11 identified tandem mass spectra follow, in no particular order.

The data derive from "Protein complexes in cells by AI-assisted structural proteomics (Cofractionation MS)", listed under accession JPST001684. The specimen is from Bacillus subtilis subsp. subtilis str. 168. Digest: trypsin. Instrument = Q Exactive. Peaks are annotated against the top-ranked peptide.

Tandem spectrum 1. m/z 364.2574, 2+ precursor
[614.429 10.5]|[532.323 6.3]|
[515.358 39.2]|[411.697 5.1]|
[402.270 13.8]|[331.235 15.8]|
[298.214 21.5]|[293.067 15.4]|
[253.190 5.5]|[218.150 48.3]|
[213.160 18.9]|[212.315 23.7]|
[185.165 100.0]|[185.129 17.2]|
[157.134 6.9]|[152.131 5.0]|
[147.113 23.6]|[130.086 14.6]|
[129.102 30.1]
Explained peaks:
147.113  y1 +K
218.150  y2 +A
331.235  y3 +I
402.270  y4 +A
515.358  y5 +L
614.429  y6 +V
213.160  b2 +LV
129.102  y1-H2O
130.086  y1-NH3
185.165  a2
157.134  int LA-CO
185.129  int LA
298.214  int LAI
Ranking:
- LVLAIAK - 0.98
Molecular formula: C35H66N8O8

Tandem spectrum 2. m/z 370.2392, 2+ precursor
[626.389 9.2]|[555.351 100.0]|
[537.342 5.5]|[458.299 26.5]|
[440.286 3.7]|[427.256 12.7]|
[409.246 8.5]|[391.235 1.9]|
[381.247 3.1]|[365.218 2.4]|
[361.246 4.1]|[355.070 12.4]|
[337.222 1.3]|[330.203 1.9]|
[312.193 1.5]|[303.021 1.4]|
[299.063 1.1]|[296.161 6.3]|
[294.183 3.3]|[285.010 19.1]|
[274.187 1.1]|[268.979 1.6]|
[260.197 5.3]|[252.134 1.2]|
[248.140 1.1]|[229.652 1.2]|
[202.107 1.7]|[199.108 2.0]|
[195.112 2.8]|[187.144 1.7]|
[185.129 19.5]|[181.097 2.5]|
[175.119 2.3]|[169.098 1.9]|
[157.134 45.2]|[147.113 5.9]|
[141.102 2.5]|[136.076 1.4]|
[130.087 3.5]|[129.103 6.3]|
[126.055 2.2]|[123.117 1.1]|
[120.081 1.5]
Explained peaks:
147.113  y1 +K
260.197  y2 +L
361.246  y3 +T
458.299  y4 +P
229.652  y4²⁺
555.351  y5 +P
626.389  y6 +A
185.129  b2 +IA
129.103  y1-H2O
130.087  y1-NH3
440.286  y4-H2O
537.342  y5-H2O
157.134  a2
141.102  int AP-CO
169.098  int AP
181.097  int PT-H2O
195.112  int PP
199.108  int PT
294.183  int PTL-H2O
296.161  int PPT
312.193  int PTL
409.246  int PPTL
Ranking:
- IAPPTLK - 0.99
Molecular formula: C35H62N8O9

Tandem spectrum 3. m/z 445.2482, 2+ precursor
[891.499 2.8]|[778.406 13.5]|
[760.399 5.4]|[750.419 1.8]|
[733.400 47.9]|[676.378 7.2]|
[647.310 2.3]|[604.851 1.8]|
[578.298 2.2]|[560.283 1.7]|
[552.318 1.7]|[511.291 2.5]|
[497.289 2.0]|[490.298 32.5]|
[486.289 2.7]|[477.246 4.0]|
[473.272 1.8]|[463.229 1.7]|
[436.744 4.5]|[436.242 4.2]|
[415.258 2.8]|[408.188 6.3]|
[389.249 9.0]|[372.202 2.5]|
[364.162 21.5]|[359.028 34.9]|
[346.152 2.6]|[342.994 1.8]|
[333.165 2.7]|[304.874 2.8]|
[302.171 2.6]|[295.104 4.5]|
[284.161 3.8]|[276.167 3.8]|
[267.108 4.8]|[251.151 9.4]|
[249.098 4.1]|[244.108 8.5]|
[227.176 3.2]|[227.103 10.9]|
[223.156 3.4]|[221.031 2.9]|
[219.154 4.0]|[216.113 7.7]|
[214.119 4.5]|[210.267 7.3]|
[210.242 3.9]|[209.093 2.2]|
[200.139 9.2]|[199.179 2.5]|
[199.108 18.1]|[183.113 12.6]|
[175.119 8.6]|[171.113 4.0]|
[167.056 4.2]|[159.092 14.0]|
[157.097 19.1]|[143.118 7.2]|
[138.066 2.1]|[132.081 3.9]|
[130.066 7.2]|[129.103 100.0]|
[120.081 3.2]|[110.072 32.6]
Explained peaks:
175.119  y1 +R
276.167  y2 +T
389.249  y3 +L
490.298  y4 +T
676.378  y5 +W
733.400  y6 +G
157.097  b2 +GV
214.119  b3 +G
473.272  y4-NH3
129.103  a2
436.242  precursor-H2O²⁺
216.113  int GW-CO
244.108  int GW
159.092  imm W
436.744  precursor-H2O²⁺ 13C
Ranking:
- GVGWTLTR - 0.95
Molecular formula: C40H64N12O11

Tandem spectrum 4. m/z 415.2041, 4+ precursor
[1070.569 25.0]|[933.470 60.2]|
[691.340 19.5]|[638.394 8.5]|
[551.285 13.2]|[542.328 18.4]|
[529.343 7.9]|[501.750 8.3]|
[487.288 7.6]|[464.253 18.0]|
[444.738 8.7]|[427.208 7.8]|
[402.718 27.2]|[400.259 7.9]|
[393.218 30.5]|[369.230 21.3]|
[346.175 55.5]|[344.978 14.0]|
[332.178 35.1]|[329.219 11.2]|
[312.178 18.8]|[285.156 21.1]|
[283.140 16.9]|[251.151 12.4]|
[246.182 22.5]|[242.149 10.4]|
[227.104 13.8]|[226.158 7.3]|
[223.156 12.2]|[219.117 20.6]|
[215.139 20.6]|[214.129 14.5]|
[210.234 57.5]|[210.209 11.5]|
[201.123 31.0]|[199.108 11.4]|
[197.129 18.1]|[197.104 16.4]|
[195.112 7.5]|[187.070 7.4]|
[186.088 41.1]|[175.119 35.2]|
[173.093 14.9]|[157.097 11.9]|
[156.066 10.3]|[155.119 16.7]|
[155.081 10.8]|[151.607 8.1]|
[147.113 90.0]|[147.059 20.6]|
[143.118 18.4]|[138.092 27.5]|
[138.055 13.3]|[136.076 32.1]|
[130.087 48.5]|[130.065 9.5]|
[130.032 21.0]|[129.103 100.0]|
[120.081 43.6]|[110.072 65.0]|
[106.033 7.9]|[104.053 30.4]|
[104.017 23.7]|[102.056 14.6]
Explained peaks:
147.113  y1 +K
246.182  y2 +V
393.218  y3 +M[+15.9949]
464.253  y4 +A
551.285  y5 +S
214.129  b2 +GR
691.340  b6
346.175  b6²⁺
402.718  b7²⁺ +I
933.470  b8 +E
129.103  y1-H2O
130.087  y1-NH3
329.219  y3-CH4SO
400.259  y4-CH4SO
487.288  y5-CH4SO
197.104  b2-NH3
102.056  imm E
104.053  imm M
110.072  imm H
Ranking:
- GRPGWHIEC[+71.0371]SAM[+15.9949]VK - 0.90

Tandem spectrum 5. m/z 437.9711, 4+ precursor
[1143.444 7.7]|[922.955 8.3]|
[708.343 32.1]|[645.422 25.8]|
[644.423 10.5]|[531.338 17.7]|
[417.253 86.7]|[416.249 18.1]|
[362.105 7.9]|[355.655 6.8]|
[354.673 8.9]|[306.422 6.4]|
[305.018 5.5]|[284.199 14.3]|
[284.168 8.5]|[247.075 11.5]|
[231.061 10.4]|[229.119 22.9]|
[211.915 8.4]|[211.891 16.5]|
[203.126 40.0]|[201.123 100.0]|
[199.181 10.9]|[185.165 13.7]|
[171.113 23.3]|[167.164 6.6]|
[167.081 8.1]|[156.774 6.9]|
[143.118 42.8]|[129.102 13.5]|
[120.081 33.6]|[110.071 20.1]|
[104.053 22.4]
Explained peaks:
284.168  y2 +HK
708.343  y6
354.673  y6²⁺
171.113  b2 +AV
284.199  b3 +L
129.102  y1-H2O
143.118  a2
104.053  imm M
110.071  imm H
Ranking:
- AVLPSLDDMVSAEHHK - 0.90
Molecular formula: C75H121N21O25S

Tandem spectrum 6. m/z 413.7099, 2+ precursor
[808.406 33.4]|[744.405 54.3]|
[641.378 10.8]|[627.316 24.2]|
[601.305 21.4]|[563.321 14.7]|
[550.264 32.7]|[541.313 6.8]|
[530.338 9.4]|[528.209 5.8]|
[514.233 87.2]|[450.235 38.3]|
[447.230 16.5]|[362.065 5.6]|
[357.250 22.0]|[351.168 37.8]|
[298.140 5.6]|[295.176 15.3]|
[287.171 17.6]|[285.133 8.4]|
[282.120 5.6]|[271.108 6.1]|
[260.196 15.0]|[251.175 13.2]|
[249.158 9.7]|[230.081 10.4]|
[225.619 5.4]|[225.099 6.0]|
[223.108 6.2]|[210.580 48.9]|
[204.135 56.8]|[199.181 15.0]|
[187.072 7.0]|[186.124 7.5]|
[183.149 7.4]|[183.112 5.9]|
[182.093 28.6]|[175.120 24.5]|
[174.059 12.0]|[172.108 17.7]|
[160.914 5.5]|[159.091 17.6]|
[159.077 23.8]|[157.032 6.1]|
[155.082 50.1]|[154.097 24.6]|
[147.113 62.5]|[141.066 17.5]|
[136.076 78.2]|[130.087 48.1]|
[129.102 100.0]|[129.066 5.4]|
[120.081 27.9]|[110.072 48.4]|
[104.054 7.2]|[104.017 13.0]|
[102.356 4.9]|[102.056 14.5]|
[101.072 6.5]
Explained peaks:
147.113  y1 +K
204.135  y2 +G
351.168  y3 +M[Oxidation]
514.233  y4 +Y
627.316  y5 +L
129.102  y1-H2O
130.087  y1-NH3
186.124  y2-H2O
287.171  y3-CH4SO
450.235  y4-CH4SO
563.321  y5-CH4SO
182.093  b2-H2O
295.176  b3-H2O
101.072  a1
172.108  a2
104.054  imm M
136.076  imm Y
Ranking:
- QALYM[Oxidation]GK - 0.99
Molecular formula: C36H59N9O11S

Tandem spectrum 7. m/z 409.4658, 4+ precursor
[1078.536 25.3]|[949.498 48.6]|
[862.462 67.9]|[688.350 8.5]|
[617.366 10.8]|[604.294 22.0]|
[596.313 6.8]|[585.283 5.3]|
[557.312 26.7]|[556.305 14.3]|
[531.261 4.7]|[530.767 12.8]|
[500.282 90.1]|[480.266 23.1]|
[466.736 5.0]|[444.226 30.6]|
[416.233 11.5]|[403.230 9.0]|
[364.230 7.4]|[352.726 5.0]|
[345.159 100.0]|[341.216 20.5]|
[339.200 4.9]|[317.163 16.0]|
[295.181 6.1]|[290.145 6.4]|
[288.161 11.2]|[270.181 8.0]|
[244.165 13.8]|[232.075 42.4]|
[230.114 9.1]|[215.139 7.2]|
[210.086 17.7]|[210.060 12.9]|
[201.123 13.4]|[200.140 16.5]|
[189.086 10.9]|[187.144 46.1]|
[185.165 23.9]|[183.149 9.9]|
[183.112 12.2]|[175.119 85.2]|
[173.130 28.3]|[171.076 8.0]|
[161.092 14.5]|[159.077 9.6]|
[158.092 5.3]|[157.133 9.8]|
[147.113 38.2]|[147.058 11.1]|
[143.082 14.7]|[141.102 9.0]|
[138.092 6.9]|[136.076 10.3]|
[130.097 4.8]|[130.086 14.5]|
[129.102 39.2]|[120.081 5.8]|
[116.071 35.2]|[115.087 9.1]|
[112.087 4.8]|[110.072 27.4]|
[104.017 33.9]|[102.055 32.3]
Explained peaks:
175.119  y1 +R
480.266  y4 +PAH
862.462  y7 +PER
288.161  y7³⁺
949.498  y8 +S
1078.536  y9 +E
596.313  y10²⁺ +L
232.075  b2 +C[+71.0371]G
345.159  b3 +I
444.226  b4 +V
557.312  b5 +L
158.092  y1-NH3
466.736  y8-NH3²⁺
530.767  y9-H2O²⁺
531.261  y9-NH3²⁺
147.058  a1
317.163  a3
416.233  a4
270.181  int GIV
688.350  int PERPAH
102.055  imm E
110.072  imm H
112.087  imm R-NH3
Ranking:
- C[+71.0371]GIVLESPERPAHR - 0.90

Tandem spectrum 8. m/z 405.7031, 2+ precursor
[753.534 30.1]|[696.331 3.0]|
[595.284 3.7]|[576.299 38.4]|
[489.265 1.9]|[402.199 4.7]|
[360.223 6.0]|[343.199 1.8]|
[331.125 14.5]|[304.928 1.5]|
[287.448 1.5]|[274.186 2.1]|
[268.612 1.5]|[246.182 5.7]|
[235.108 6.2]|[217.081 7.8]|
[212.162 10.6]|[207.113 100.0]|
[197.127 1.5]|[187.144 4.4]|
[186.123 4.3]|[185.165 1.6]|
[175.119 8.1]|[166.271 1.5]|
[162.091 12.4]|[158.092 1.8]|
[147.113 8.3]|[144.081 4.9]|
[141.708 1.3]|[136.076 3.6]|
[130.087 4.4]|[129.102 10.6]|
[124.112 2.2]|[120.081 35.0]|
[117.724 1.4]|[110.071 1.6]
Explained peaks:
147.113  y1 +K
246.182  y2 +V
360.223  y3 +N
489.265  y4 +E
576.299  y5 +S
235.108  b2 +SF
129.102  y1-H2O
130.087  y1-NH3
343.199  y3-NH3
207.113  a2
217.081  int SE
331.125  int SEN
120.081  imm F
Ranking:
- SFSENVK - 0.90
Molecular formula: C35H55N9O13

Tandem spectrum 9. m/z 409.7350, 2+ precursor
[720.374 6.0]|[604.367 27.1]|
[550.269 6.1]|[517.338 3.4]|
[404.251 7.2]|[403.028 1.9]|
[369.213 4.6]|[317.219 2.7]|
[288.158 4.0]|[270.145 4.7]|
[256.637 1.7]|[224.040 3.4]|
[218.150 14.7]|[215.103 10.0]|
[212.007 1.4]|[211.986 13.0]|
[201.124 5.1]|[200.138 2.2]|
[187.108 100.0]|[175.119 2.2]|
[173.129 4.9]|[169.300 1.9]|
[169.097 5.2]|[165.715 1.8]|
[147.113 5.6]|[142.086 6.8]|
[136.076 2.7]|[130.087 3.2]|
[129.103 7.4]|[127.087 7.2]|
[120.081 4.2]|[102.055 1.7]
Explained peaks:
147.113  y1 +K
218.150  y2 +A
317.219  y3 +V
404.251  y4 +S
517.338  y5 +L
604.367  y6 +S
215.103  b2 +DV
129.103  y1-H2O
130.087  y1-NH3
200.138  y2-H2O
201.124  y2-NH3
187.108  a2
270.145  int SLS-H2O
288.158  int SLS
Ranking:
- DVSLSVAK - 0.98
Molecular formula: C35H63N9O13

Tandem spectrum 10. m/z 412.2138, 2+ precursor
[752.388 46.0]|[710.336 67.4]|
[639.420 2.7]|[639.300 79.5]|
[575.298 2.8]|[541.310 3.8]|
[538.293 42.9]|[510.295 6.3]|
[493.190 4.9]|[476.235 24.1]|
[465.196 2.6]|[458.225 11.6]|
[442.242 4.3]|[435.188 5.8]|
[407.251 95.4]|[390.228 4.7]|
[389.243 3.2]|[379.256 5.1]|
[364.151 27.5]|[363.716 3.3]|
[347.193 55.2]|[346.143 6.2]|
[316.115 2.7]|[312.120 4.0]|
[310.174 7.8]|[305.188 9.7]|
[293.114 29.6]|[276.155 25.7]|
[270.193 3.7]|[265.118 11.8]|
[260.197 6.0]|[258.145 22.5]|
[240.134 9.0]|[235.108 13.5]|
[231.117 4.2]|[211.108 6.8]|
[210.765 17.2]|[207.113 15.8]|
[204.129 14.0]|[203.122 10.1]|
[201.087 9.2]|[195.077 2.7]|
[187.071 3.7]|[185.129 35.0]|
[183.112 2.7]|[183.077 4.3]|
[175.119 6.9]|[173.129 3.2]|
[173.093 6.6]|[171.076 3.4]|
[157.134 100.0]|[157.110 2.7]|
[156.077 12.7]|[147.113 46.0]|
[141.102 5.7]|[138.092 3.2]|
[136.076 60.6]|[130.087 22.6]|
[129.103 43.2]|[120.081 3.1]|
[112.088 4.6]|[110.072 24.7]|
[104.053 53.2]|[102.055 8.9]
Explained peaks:
147.113  y1 +K
276.155  y2 +E
347.193  y3 +A
476.235  y4 +E
639.300  y5 +Y
710.336  y6 +A
185.129  b2 +LA
129.103  y1-H2O
130.087  y1-NH3
258.145  y2-H2O
458.225  y4-H2O
157.134  a2
173.093  int EA-CO
183.077  int EA-H2O
201.087  int EA
207.113  int AY-CO
235.108  int AY
265.118  int YE-CO
293.114  int YE
346.143  int AYE-H2O
364.151  int AYE
435.188  int AYEA
493.190  int YEAE
102.055  imm E
136.076  imm Y
Ranking:
- LAYEAEK - 0.95
Molecular formula: C37H58N8O13

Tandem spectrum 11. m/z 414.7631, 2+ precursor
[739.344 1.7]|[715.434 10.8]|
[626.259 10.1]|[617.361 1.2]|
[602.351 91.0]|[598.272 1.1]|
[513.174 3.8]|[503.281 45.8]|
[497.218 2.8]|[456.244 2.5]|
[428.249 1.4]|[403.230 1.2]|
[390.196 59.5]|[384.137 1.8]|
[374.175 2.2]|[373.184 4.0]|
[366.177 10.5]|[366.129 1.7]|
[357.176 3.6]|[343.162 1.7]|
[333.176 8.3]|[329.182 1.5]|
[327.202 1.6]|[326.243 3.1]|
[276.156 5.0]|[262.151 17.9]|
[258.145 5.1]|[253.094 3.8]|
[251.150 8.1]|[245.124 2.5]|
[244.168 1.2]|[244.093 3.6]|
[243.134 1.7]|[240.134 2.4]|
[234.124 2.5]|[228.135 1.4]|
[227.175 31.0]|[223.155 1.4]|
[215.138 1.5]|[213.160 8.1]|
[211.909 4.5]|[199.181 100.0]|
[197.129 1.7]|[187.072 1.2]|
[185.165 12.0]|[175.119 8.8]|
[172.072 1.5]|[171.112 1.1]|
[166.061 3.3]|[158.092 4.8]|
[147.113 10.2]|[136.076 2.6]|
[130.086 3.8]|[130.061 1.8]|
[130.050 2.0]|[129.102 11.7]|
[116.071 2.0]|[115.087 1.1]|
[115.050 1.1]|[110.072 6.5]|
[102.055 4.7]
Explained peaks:
147.113  y1 +K
276.156  y2 +E
333.176  y3 +G
390.196  y4 +G
503.281  y5 +L
602.351  y6 +V
715.434  y7 +I
227.175  b2 +LI
326.243  b3 +V
129.102  y1-H2O
130.086  y1-NH3
258.145  y2-H2O
199.181  a2
115.050  int GG
171.112  int LG
185.165  int IV-CO
187.072  int GE
213.160  int IV
228.135  int LGG
244.093  int GGE
327.202  int VLGG
357.176  int LGGE
102.055  imm E
Ranking:
- LIVLGGEK - 0.98
Molecular formula: C38H69N9O11